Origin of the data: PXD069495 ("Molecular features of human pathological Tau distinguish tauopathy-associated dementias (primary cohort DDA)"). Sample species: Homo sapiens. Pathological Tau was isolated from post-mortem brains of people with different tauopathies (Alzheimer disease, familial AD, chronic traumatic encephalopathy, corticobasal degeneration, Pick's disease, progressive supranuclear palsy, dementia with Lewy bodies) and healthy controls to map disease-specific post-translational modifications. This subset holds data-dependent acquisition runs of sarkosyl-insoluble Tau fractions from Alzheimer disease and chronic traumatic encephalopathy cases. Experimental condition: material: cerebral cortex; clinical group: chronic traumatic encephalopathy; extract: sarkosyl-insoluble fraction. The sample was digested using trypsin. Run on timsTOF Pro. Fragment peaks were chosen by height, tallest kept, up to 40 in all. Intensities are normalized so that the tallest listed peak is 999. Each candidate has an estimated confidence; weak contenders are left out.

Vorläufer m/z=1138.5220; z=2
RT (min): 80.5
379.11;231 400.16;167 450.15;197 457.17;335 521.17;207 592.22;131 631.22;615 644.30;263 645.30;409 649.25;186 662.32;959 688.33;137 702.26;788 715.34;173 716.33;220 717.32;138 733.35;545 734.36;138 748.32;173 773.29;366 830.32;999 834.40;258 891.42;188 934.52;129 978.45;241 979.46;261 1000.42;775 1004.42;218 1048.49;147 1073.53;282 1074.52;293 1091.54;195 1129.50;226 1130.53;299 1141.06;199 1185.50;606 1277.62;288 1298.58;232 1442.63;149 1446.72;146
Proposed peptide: QAFTDVATGSLGQGLGAAC(+71.04)GM(+15.99)AY
Confidence in the match: 0.99
Mass error: +2.0 ppm
Explained intensity: 81%
Cleavages seen: 13 of 22
Protein: Transketolase (TKT, P29401)
Protein positions: 115-137
Taxon: Homo sapiens
Observed mass: 2275.029 Da
Peak identities: internal C(+71.04)GM(+15.99) (379.11) | y3 (400.16) | internal AC(+71.04)GM(+15.99) (450.15) | y4 (457.17) | y5 (631.22) | b6-H2O (644.30) | b6-NH3 (645.30) | b6 (662.32) | y6 (702.26) | b7-H2O (715.34) | b7-NH3 (716.33) | b7 (733.35) | y7 (773.29) | y8 (830.32) | b8 (834.40) | b9 (891.42) | b10 (978.45) | b10 isotope (979.46) | y10 (1000.42) | b11-H2O (1073.53) | b11-NH3 (1074.52) | b11 (1091.54) | precursor-H2O++ (1129.50) | y12 (1185.50) | y13 (1298.58) | y15 (1442.63) | b15 (1446.72)